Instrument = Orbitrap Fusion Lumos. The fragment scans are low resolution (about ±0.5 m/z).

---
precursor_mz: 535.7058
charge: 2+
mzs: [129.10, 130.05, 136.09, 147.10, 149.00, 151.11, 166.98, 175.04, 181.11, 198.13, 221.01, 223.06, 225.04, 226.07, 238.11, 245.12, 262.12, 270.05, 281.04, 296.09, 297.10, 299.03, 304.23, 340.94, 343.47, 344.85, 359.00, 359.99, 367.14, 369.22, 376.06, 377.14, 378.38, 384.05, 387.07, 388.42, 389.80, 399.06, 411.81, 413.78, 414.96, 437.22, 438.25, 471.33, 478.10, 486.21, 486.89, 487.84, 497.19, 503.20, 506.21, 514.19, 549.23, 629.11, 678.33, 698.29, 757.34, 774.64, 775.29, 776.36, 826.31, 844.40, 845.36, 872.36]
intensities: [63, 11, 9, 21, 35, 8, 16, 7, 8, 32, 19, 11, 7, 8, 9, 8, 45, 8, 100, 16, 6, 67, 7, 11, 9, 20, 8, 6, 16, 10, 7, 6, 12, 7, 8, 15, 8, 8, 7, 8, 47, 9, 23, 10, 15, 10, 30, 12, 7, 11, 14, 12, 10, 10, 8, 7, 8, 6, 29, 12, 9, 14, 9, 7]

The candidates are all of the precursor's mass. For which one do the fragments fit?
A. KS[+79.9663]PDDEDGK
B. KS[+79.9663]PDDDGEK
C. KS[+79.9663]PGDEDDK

C = KS[+79.9663]PGDEDDK.

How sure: secure, 99%
Annotation: 129.10 (y1-H2O), 147.10 (y1), 198.13 (b2-H3PO4), 245.12 (y2-NH3), 262.12 (y2), 296.09 (b2), 299.03 (b6-H3PO4 2+), 376.06 (b3-NH3), 377.14 (y3), 388.42 (y7 2+), 413.78 (b8-H3PO4 2+), 486.89 (p-H3PO4 2+), 506.21 (y4), 678.33 (y6), 757.34 (y7-H2O), 775.29 (y7), 776.36 (y7 isotope), 826.31 (b8-H3PO4), 844.40 (y8-H3PO4), 845.36 (y8-H3PO4 isotope)